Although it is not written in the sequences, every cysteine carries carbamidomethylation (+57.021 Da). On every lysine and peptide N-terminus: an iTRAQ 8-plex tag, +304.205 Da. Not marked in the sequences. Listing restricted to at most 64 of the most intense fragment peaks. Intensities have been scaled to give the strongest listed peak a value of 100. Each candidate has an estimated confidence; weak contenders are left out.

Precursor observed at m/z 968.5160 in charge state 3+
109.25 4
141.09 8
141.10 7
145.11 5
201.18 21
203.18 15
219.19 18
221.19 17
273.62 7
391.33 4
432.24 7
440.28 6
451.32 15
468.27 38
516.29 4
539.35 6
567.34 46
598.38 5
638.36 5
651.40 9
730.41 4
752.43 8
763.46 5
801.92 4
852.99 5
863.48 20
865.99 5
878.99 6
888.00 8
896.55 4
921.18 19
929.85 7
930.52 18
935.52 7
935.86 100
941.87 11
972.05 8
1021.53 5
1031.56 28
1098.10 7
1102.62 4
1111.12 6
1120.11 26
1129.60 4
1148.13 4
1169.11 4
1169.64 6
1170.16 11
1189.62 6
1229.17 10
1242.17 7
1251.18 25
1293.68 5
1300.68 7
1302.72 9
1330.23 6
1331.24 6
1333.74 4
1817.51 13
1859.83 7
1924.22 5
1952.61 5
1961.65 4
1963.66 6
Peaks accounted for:
ion	m/z
y5(2+)	432.24
a1	440.28
y1	451.32
b1	468.27
y7(2+)	516.29
a2	539.35
b2	567.34
y3	651.40
b11-H3PO4(2+)	752.43
b4	763.46
y5	863.48
b14-H3PO4(2+)	888.00
parent-H3PO4(3+)	935.86
b16-H3PO4(2+)	972.05
y7	1031.56
y8	1102.62
y19-H3PO4(2+)	1120.11
y19(2+)	1169.11
y20-H3PO4(2+)	1169.64
y20-H3PO4(2+) M+1	1170.16
y9	1189.62
y10	1302.72
Interpretation: YVPVS(+79.97)TSRVLDLSAPAPDEAK [50%]; else YVPVSTS(+79.97)RVLDLSAPAPDEAK [25%]; else YVPVST(+79.97)SRVLDLSAPAPDEAK [20%]
Same sequence; the site is what is uncertain.
Observed mass: 2902.526 Da

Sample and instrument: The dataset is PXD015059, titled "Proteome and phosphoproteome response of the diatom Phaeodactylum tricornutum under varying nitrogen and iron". This sample is of Phaeodactylum tricornutum origin. The sample: material: cells; fraction: fraction 2. For these measurements the instrument was LTQ Orbitrap Velos.